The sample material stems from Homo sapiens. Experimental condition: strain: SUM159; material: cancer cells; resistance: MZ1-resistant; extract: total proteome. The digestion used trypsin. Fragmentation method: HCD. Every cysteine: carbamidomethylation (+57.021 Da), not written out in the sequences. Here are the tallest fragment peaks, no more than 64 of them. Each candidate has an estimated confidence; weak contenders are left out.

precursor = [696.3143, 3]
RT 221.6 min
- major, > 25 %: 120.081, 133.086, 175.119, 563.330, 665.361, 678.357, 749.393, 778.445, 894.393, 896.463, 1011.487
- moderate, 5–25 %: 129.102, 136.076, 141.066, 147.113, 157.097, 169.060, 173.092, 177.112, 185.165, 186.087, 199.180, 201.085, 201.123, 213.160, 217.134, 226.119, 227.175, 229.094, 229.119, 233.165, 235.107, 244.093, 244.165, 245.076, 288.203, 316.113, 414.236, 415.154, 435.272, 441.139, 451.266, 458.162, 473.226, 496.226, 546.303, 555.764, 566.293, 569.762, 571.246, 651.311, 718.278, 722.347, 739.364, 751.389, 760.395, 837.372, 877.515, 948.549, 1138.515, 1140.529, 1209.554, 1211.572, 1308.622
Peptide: (+43.01)-GQNDLM(+15.99)GTAEDFADQFLR
Certainty: 0.35
Observed mass: 2085.921 Da
Peak labels:
ion	m/z
imm. F	120.081
internal TA	173.092
y1	175.119
internal AE	201.085
internal DL-CO	201.123
b2	229.094
internal DL	229.119
internal DQ	244.093
internal ED	245.076
y2	288.203
internal AED	316.113
y3	435.272
b4-NH3	441.139
b4	458.162
y4-NH3	546.303
y4	563.330
b5	571.246
y5	678.357
b6	718.278
y6	749.393
y7	896.463
y8	1011.487
y9	1140.529
y10	1211.572